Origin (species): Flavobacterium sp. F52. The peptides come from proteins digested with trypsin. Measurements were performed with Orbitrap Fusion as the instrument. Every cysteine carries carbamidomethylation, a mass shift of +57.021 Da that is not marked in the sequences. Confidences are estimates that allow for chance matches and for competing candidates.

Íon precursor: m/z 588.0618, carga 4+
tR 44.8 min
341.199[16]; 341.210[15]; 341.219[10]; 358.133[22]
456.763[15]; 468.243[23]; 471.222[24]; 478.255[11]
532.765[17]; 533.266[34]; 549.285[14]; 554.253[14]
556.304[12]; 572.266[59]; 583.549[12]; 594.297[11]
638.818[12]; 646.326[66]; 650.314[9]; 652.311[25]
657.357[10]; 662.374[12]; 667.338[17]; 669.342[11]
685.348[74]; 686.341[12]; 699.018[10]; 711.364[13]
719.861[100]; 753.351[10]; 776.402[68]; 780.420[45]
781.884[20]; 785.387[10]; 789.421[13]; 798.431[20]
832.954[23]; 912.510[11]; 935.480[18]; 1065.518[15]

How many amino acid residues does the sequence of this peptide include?
20 residues in total.

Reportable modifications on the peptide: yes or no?
Nope.

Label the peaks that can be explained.
mz,ion
358.13,int. NQD
468.24,y8++
478.26,y4
532.77,y9++
549.29,y5
554.25,b5-H2O
572.27,b5
646.33,y11++
657.36,a6
662.37,y6
667.34,b6-H2O
685.35,b6
719.86,y12++
776.40,y13++
780.42,b7-H2O
798.43,b7
832.95,y14++
935.48,y8

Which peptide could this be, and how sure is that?
TINQDLLIFNIESWLAHHGK
How sure: secure, 99%

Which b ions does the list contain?
b5, b6 and b7.

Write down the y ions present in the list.
y4, y5, y6, y8, y9, y11, y12, y13 and y14.

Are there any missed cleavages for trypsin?
It has none.

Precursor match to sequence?
Compared with the calculated m/z (588.0642), the error amounts to -4.1 ppm.